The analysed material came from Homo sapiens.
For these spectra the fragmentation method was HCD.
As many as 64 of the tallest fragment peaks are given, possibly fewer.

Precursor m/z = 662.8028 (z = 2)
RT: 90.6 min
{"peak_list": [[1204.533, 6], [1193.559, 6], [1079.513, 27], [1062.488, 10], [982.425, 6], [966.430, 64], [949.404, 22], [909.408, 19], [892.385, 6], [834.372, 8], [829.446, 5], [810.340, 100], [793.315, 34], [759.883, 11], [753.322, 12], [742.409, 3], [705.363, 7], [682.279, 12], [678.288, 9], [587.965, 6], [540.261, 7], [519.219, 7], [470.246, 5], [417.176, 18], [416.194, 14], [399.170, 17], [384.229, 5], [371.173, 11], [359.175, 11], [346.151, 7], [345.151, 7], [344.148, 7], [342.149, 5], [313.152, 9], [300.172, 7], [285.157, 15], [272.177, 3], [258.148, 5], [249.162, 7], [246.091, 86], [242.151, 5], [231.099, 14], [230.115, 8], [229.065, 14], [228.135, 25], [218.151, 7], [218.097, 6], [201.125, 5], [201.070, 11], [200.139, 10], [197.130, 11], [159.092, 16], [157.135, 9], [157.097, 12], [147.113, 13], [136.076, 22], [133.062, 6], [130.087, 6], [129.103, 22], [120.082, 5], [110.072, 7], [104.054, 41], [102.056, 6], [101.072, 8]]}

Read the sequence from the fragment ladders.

The uncharged mass of the precursor at m/z 662.8028 (2+) is 1323.591 Da.

y fragments, read from the C-terminus, starting with one water and one proton (19.018):
y1 133.062: +114.044 = N
y ion 519.219: +386.157 = an open gap
y ion 682.279: +163.060 = Y
y ion 753.322: +71.043 = A
y ion 810.340: +57.018 = G
y ion 909.408: +99.068 = V
y ion 966.430: +57.022 = G
y ion 1079.513: +113.083 = L/I
y ion 1193.559: +114.046 = N
From the final y ion to the full peptide (MH+): 131.04 = M

b ions, from the N-terminus, starting at a proton (1.007):
b2 246.091: +245.084 = a gap, perhaps M + N
b3 359.175: +113.084 = L/I
b4 416.194: +57.019 = G

Combined: MNLGVGAY(386.157 Da)N. These steps give only the mass of each gap. Each L may be isoleucine.

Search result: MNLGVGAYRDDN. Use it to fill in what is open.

Gap 386.157 -> RDD (386.155)
Peptide mass: 1323.588 Da (calculated).

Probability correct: 0.99
Explained peaks: 104.054 -> immonium M; 129.103 -> int. GV-CO; 133.062 -> y1; 136.076 -> immonium Y; 157.097 -> int. GV; 200.139 -> int. NL-CO; 218.097 -> a2; 228.135 -> int. NL; 229.065 -> b2-NH3; 246.091 -> b2; 285.157 -> int. NLG; 342.149 -> b3-NH3; 359.175 -> b3; 399.170 -> b4-NH3; 416.194 -> b4; 519.219 -> y4; 540.261 -> y10 2+; 682.279 -> y5; 753.322 -> y6; 793.315 -> y7-NH3; 810.340 -> y7; 892.385 -> y8-NH3; 909.408 -> y8; 949.404 -> y9-NH3; 966.430 -> y9; 1062.488 -> y10-NH3; 1079.513 -> y10; 1193.559 -> y11